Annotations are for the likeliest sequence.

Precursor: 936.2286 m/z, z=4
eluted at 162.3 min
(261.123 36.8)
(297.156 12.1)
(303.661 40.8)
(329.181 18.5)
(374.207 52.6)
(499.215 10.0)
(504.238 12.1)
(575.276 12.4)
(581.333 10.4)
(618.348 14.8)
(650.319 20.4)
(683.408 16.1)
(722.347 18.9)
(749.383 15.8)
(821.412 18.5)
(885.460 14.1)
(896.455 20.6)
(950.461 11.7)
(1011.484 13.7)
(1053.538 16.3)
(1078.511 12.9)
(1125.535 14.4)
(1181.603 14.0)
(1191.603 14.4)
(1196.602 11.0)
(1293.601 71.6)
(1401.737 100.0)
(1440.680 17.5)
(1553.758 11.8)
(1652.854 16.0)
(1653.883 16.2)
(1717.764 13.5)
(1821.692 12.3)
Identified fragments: 374.207 is int. PYL, 618.348 is y5, 650.319 is int. PYLFE, 749.383 is y6, 896.455 is y7, 1011.484 is y8, 1053.538 is b10-H2O, 1125.535 is y9, 1181.603 is b11-H2O, 1293.601 is y11, 1440.680 is y12, 1553.758 is b27-H2O(2+), 1652.854 is b15
Proposed peptide: DKIGEVDNSLQQLLVPYLFEFPANDFMTLQEK
Certainty: probable, 90%
Formula: C171H261N39O53S; Monoisotopic mass: 3740.8648 Da; Precursor error: +5.5 ppm; Neutral mass: 3740.885 Da
Likely interfering peptide: SAGLIQISDPAQLLPIIQEVFANNEK, charge 3, m/z 936.84; its peaks: 329.181 is b4, 504.238 is y4, 575.276 is y5, 683.408 is b7, 722.347 is y6, 821.412 is y7, 950.461 is y8, 1078.511 is y9, 1191.603 is y10, 1401.737 is y12

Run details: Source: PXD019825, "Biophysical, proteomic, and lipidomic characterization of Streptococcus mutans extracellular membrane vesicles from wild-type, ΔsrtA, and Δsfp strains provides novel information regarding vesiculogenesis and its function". Sample organism: Streptococcus mutans serotype C. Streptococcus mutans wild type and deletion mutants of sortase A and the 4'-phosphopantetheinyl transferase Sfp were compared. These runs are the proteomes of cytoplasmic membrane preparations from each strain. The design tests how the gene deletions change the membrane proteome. Conditions of this sample: material: cytoplasmic membrane; medium: Terleckyj defined medium; genotype: wild type. Enzyme used for proteolysis: trypsin. Data acquired on Q Exactive HF.